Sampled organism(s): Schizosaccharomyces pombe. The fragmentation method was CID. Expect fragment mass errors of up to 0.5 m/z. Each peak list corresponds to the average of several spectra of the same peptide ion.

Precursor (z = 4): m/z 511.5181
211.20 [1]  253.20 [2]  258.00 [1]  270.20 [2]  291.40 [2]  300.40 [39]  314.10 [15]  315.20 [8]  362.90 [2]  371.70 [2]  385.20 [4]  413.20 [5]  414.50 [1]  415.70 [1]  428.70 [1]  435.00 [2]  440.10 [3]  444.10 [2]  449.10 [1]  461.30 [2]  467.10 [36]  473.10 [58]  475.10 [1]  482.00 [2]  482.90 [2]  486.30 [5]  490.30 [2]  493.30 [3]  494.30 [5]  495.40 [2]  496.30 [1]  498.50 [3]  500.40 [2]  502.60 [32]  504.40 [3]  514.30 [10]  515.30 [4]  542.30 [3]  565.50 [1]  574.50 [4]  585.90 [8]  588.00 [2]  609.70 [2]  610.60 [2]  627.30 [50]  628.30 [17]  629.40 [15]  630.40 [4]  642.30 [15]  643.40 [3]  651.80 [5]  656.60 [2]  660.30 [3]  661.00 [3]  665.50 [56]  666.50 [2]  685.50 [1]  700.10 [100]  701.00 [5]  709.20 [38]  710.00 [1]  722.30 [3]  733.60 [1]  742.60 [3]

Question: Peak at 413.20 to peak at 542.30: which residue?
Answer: The step is 129.10; glutamate (E) has residue mass 129.04 and matches it.

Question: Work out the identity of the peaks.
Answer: 413.20 y3 +THR | 542.30 y4 +E | 574.50 y9^2+ | 660.30 y11^2+ +TA | 709.20 y12^2+ +P | 473.10 y12^3+ | 385.20 b3 +LRD | 514.30 b4 +E | 627.30 b5 +I | 314.10 b5^2+ | 585.90 b10-H2O^2+ | 642.30 b11-H2O^2+ | 486.30 a4 | 515.30 b4 isotope | 628.30 b5 isotope

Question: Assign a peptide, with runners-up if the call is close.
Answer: LRDEIPTAEYLISETHR
Conf.: high

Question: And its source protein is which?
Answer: Acetyl-CoA carboxylase (cut6, P78820), residues 1385 to 1401.

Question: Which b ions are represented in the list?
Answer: b3, b4 and b5.

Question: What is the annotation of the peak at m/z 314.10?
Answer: That peak, m/z 314.10, is b5^2+: the first 5 residues (LRDEI), charge 2+.

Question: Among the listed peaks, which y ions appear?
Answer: y3, y4, y9, y11 and y12.